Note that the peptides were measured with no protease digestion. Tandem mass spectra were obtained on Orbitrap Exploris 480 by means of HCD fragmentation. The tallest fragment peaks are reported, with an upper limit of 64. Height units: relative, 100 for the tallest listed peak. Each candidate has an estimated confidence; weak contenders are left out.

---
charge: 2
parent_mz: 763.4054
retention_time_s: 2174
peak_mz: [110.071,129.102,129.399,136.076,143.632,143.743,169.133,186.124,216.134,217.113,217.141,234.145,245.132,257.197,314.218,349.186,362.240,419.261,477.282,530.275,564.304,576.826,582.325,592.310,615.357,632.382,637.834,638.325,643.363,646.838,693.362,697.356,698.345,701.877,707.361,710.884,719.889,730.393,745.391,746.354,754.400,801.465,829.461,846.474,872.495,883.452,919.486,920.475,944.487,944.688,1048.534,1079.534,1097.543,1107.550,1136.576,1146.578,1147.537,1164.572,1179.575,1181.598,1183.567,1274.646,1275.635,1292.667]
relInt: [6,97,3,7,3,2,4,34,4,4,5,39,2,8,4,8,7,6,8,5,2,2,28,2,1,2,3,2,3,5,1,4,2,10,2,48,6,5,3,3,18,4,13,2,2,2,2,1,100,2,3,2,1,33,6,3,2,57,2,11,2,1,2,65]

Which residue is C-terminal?
Serine, S.

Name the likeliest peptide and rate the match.
LMERLSVDYGKKS
Match probability: 99%

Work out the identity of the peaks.
944.487  b8
1292.667  b11
1164.572  b10
710.884  b12++
234.145  y2
186.124  int(GK)
1107.550  b9
582.325  y5
754.400  prec-H2O++
829.461  b7
701.877  b12-H2O++
477.282  int(YGKK)
257.197  int(KK)
349.186  int(YGK)
136.076  Imm-Y
362.240  y3
419.261  y4
1136.576  a10
530.275  b4
730.393  b6
646.838  b11++
801.465  a7
697.356  y6
216.134  y2-H2O
314.218  int(GKK)
637.834  b11-H2O++
643.363  b5
245.132  b2
1275.635  b11-NH3
698.345  y12-NH3++
638.325  b11-NH3++
1147.537  b10-NH3
883.452  y8
576.826  y10++
1274.646  b11-H2O

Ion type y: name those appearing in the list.
y2, y3, y4, y5, y6, y8 and y10.

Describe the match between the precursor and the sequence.
The calculated m/z equals 763.4058; accordingly, the error equals -0.5 ppm.